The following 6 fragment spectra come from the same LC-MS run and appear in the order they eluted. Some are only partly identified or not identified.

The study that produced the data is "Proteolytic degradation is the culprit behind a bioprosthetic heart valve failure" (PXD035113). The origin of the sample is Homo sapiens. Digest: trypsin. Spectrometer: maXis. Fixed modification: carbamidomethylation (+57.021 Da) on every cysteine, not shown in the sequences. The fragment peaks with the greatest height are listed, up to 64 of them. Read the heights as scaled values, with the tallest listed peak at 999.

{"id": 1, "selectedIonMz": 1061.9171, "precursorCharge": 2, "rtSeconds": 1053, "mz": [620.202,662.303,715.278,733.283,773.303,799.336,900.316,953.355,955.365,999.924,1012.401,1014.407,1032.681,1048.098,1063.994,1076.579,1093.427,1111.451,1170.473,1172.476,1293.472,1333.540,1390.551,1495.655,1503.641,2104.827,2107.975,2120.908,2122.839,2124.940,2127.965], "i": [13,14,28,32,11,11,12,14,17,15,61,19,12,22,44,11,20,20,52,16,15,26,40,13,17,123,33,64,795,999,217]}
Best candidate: EDSCQLGYSAGPCM[Oxidation]GMTSR
Probability: 0.45
Runners-up: EDSCQLGYSAGPCMGM[Oxidation]TSR, probability 0.45
Measured neutral mass: 2121.820 Da
Fragment matches for the first candidate: 620.202 b5, 715.278 b6-H2O, 733.283 b6, 953.355 b8, 955.365 y8, 1012.401 y9, 1093.427 b10-H2O, 1111.451 b10, 1170.473 y11, 1333.540 y12, 1390.551 y13, 1503.641 y14, 2122.839 parent

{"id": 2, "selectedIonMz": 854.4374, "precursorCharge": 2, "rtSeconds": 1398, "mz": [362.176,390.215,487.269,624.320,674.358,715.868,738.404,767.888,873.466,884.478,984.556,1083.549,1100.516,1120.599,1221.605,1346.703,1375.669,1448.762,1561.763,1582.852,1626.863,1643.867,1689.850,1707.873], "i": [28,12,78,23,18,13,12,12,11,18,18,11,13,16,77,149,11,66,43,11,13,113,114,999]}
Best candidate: M[Oxidation]LTPEHVFIHPGWK
Probability: 0.99
Modifications: oxidation on M1 | Chemical formula: C81H118N20O19S | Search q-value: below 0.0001 | Measured neutral mass: 1706.860 Da | Residues the ladder does not order: M1-T3, P4-E5, H6-V7, F8-I9
Fragment matches: 362.176 b3, 390.215 y3, 487.269 y4, 624.320 y5, 715.868 y12-NH3++, 884.478 y7, 1120.599 y9, 1221.605 b10, 1346.703 y11, 1375.669 b12, 1561.763 b13, 1707.873 parent

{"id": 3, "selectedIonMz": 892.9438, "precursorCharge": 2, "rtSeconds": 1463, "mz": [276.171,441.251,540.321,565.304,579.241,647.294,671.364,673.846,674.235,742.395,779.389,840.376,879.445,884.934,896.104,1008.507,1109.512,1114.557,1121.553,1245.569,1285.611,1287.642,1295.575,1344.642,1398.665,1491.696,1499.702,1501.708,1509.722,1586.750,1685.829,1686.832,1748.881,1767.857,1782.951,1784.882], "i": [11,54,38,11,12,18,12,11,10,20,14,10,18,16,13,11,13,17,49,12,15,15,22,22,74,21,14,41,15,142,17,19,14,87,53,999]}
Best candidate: VVSTNYNQHAMVFFK
Probability: 0.99
Modifications: none | Chemical formula: C82H121N21O22S | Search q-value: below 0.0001 | Measured neutral mass: 1783.873 Da | Residues the ladder does not order: N5-Y6, N7-Q8, F14-K15
Fragment matches: 276.171 y2-H2O, 441.251 y3, 540.321 y4, 647.294 b6-NH3, 671.364 y5, 742.395 y6, 879.445 y7, 1121.553 y9, 1245.569 b11, 1344.642 b12, 1398.665 y11, 1491.696 b13, 1499.702 y12, 1586.750 y13, 1685.829 y14, 1686.832 y14 isotope, 1784.882 parent

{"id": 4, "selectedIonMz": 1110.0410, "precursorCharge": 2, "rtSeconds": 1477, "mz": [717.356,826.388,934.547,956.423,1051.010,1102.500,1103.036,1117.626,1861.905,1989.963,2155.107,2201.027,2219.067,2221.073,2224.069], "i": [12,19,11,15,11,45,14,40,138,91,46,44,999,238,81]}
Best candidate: SQKGYFDEEDVLYNISRR
Probability: 0.60
Measured neutral mass: 2218.067 Da
Fragment matches: 826.388 b7, 1117.626 y9-H2O, 2219.067 parent

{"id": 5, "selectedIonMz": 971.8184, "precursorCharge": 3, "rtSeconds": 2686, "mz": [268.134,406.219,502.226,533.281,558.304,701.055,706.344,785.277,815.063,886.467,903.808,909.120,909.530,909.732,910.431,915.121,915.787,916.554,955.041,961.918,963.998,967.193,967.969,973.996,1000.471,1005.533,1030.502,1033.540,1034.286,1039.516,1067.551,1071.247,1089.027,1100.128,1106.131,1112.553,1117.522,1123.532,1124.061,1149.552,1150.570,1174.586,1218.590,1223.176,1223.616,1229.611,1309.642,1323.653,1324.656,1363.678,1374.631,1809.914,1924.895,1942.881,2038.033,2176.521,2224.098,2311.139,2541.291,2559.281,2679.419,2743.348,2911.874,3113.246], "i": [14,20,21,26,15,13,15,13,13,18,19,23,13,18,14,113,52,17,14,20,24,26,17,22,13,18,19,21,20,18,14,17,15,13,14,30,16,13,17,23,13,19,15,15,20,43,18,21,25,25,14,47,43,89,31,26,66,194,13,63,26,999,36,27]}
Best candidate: AVPSTFSWLDTVTVTQDGLSM[Oxidation]MINRK
Probability: 0.50
Runners-up: AVPSTFSWLDTVTVTQDGLSMM[Oxidation]INRK, probability 0.40
Measured neutral mass: 2912.433 Da
Fragment matches for the first candidate: 502.226 internal SWLD, 533.281 y9++, 915.121 y24+++, 1112.553 y19++, 1229.611 y21++, 1323.653 y23++, 1363.678 y24-NH3++, 1809.914 y16, 2038.033 y18, 2224.098 y19, 2311.139 y20, 2559.281 y22, 2743.348 y24

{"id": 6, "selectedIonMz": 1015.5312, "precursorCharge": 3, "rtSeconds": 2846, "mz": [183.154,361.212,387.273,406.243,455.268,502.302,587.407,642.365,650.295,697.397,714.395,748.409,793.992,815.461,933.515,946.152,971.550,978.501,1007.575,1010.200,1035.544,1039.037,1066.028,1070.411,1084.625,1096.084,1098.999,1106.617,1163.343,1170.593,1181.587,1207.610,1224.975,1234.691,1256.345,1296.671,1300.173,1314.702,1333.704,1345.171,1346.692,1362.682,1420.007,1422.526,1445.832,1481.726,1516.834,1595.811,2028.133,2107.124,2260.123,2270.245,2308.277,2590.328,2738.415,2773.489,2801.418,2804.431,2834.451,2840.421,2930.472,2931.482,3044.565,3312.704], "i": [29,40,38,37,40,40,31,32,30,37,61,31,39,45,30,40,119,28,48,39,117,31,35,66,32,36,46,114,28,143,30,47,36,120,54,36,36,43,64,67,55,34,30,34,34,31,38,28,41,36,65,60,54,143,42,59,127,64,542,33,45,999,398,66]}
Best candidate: LPPFSYAYTELEAIMYALGVGASIKDPK
Probability: 0.90
Modifications: none | Chemical formula: C143H218N30O41S | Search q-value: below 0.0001 | Measured neutral mass: 3043.572 Da | Residues the ladder does not order: P3-F4, S5-Y6, A7-I14, M15-A17, G19-V20, G21-D26, P27-K28
Fragment matches: 455.268 b4, 815.461 y8, 971.550 y10, 1084.625 y11, 1170.593 y22++, 1595.811 b14, 2590.328 y24, 2801.418 b26, 2834.451 y26, 2931.482 y27, 3044.565 parent